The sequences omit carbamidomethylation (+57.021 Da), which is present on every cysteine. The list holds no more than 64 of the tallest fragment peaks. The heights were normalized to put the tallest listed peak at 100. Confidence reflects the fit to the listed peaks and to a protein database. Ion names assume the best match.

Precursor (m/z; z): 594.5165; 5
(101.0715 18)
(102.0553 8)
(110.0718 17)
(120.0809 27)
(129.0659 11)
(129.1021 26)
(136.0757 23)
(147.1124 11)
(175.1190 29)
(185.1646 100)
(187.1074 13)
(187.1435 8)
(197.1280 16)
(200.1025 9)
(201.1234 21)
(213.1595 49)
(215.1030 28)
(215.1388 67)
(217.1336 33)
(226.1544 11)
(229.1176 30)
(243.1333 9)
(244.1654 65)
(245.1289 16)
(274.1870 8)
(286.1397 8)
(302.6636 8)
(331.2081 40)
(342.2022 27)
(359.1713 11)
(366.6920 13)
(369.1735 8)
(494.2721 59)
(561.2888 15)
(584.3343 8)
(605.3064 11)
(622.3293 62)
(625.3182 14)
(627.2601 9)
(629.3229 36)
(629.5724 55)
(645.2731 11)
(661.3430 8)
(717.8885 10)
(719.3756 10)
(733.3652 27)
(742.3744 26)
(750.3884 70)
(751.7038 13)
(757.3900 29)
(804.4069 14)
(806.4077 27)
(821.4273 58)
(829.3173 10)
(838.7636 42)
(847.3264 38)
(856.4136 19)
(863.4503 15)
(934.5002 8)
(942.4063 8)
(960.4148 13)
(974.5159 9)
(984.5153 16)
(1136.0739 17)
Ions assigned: y1 (147.11), y2 (244.17), y3^2 (187.11), y7 (742.37), y8 (856.41), y9 (984.52), y10^2 (561.29), y12^2 (661.34), y13^2 (717.89), y15^2 (863.45), y19^3 (719.38), y20^3 (757.39), y21^3 (806.41), y22^3 (838.76), b2 (213.16), b3 (342.20), y1-H2O (129.10), y2-H2O (226.15), a2 (185.16), internal PFN (359.17), imm Q (101.07), imm E (102.06), imm H (110.07), imm F (120.08), imm Y (136.08)
Proposed sequence: IVEIPFNSTNKYQLSIHKNPNASEPK (confidence 99%)
Modified residues: none
Monoisotopic mass: 2967.5454 Da
Matched intensity: 41%
Protein: Sodium/potassium-transporting ATPase subunit alpha-1 (Atp1a1, Q8VDN2)
Protein positions: 477-502
Protein's organism: Mus musculus
Neutral mass: 2967.546 Da
Residues whose order the peaks leave open: I1-V2, S8-K11, Y12-Q13, S15-I16, P20-S23
Likely co-fragmented peptide: VDATEESDLAQQYGVR/3 at m/z 594.28, with y1 (175.12), b2 (215.10), y2 (274.19), b3 (286.14), y3 (331.21), y4 (494.27), y5 (622.33), b6 (645.27), y6 (750.39), y7 (821.43), b8 (847.33), b9 (960.41)

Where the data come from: The biological material was derived from Mus musculus. Recorded for this sample: genotype: wild type; material: kidney; extract: integral membrane fraction (carbonate-extracted); time: adult. Proteolysis: trypsin.